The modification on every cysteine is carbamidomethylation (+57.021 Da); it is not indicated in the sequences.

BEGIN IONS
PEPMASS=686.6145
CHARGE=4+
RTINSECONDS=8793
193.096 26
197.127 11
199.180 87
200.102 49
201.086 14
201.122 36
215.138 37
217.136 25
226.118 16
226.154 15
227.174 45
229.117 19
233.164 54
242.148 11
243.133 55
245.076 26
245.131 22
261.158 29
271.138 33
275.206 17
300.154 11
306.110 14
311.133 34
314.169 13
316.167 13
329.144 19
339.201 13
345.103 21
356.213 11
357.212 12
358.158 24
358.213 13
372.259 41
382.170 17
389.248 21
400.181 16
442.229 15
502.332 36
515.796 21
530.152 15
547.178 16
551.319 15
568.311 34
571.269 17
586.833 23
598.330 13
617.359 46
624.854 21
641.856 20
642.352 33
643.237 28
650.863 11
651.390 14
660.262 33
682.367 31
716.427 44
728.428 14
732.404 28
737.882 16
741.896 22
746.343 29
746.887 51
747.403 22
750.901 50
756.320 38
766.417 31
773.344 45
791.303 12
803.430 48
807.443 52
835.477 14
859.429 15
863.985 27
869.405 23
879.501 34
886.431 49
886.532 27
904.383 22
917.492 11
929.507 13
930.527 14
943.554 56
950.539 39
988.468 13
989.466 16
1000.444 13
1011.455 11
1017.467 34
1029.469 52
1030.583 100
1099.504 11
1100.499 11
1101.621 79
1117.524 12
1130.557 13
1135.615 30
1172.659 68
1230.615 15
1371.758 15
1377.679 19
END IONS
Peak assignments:
199.180 a2
200.102 int. AQ
201.086 int. EA
201.122 int. ID-28
215.138 int. LE-28
217.136 int. LM-28
227.174 b2
229.117 int. ID
243.133 int. LE
245.131 int. LM
271.138 int. AQA
275.206 y2
311.133 int. EAQ-18
314.169 int. LEA
316.167 int. MAL
329.144 int. EAQ
345.103 int. DND
358.213 int. LML
389.248 y3
400.181 int. EAQA
442.229 int. LEAQ
502.332 y4
515.796 y10^2
551.319 y11^2
571.269 b5
586.833 y12^2
617.359 y5
641.856 y13-18^2
642.352 y13-17^2
650.863 y13^2
716.427 y6
741.896 y15-18^2
750.901 y15^2
756.320 b7-17
773.344 b7
807.443 y16^2
863.985 y17^2
869.405 b8-17
886.431 b8
886.532 y8
929.507 y18^2
943.554 y9
1000.444 b9-17
1017.467 b9
1030.583 y10
1101.621 y11
1130.557 b10
1172.659 y12
1371.758 y14
Interpretation: LIDNDMALMLLEAQAASGGIVDLNKK (prob. 99%)
Monoisotopic mass: 2742.4296 Da
Precursor error: -0.3 ppm
Intensity explained: 59%
Backbone bonds with an ion: 19 of 25
Source protein: Envoplakin-like (LOC115575925, A0A671U1Y1)
Location: 1870-1895
Taxon: Sparus aurata
Precursor neutral mass: 2742.429 Da

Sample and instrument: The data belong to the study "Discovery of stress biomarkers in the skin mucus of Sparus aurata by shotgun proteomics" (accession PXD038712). Organism(s): Sparus aurata. Sample conditions: material: skin mucus; treatment: hypoxia. The protein sample was treated with trypsin for digestion. Note that the instrument was Q Exactive.